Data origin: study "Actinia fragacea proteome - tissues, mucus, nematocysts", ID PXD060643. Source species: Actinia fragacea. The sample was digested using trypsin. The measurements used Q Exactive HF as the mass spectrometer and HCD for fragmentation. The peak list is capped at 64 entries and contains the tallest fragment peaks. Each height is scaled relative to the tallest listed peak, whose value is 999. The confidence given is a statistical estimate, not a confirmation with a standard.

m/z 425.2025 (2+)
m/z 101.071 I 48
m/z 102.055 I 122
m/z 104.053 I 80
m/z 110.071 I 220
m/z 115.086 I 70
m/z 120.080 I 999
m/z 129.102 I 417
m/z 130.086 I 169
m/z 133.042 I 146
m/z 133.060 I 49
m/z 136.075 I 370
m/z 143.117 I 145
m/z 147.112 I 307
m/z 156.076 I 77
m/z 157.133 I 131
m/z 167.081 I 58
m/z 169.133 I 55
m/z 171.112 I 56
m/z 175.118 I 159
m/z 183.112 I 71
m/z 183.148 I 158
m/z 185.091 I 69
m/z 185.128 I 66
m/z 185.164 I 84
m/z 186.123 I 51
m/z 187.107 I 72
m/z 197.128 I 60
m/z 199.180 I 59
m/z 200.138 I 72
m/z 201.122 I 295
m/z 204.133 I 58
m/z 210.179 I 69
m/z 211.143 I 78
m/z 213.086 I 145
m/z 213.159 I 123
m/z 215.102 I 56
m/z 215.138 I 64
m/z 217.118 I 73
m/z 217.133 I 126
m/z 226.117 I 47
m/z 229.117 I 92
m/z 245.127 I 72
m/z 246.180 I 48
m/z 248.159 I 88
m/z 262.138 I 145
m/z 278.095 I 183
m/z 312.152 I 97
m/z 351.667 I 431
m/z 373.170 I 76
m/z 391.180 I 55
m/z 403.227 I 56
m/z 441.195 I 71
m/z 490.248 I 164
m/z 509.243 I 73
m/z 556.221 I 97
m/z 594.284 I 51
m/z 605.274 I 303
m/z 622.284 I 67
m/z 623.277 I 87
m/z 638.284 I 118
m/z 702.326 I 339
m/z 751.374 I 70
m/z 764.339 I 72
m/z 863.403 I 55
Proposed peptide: FPDVEDK (prob. 0.99)
Monoisotopic mass: 848.3916 Da | Intensity explained: 47% | Source protein: transketolase (LOC116305455, A0A6P8IW28) | Position in protein: 252-258 | Precursor neutral mass: 848.390 Da | Termini: one end was not made by the enzyme
Fragment matches:
102.055 imm E
120.080 imm F
129.102 y1-18
130.086 y1-17
147.112 y1
217.133 a2
245.127 b2
262.138 y2
312.152 int(PDV)
351.667 y6^2+
373.170 y3-18
391.180 y3
441.195 int(PDVE)
490.248 y4
556.221 int(PDVED)
605.274 y5
702.326 y6